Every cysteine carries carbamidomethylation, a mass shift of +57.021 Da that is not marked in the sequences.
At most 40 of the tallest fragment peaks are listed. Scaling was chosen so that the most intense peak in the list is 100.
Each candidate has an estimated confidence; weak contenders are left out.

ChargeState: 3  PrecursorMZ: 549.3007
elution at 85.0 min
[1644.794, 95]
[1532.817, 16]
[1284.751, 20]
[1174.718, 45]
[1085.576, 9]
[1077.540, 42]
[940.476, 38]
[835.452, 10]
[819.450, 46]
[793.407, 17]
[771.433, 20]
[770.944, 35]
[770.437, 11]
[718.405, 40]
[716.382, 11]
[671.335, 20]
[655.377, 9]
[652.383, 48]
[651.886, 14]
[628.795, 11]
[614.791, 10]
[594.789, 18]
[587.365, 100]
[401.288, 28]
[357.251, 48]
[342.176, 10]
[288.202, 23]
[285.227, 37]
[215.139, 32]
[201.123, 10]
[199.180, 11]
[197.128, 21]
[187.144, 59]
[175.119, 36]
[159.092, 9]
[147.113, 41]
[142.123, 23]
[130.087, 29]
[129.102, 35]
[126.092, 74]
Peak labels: 147.113 -> y1 +K, 357.251 -> y3 +PI, 793.407 -> y7, 940.476 -> y8 +F, 1077.540 -> y9 +H, 716.382 -> y12^2+ +LLQ, 1532.817 -> y13 +T, 215.139 -> b2 +LT, 129.102 -> y1-H2O, 130.087 -> y1-NH3, 594.789 -> y10-NH3^2+, 197.128 -> b2-H2O, 187.144 -> a2
Match: LTLLQHFDSSFPIK
Estimated confidence: confident
Molecular formula: C78H120N18O21
Monoisotopic mass: 1644.8875 Da
Error: -4.4 ppm
Share of listed intensity explained: 34%
Bond coverage: 7 of 13
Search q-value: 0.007
Organism: Plasmodium falciparum

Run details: Source organism: Plasmodium falciparum 3D7. The study tests how inhibiting N-myristoyltransferase with IMP-1002 during schizogony affects protein myristoylation in synchronized blood-stage Plasmodium falciparum. Parasites were metabolically labelled with the myristic acid analogue YnMyr for 11 hours (34 to 45 hours post-invasion) in the presence of IMP-1002 or DMSO. Labelled proteins were click-tagged, enriched on neutravidin and quantified label-free, with 3 biological replicates each injected 3 times. Sample conditions: strain: 3D7; material: schizont-stage parasites (saponin-lysed infected erythrocytes); treatment: vehicle (DMSO); time: 11 hours labelling, 34 to 45 hours post-invasion; medium: RPMI 1640 with Albumax II; extract: YnMyr-labelled proteins, neutravidin enriched. The protein sample was treated with trypsin for digestion. Measurements were performed with Q Exactive as the instrument.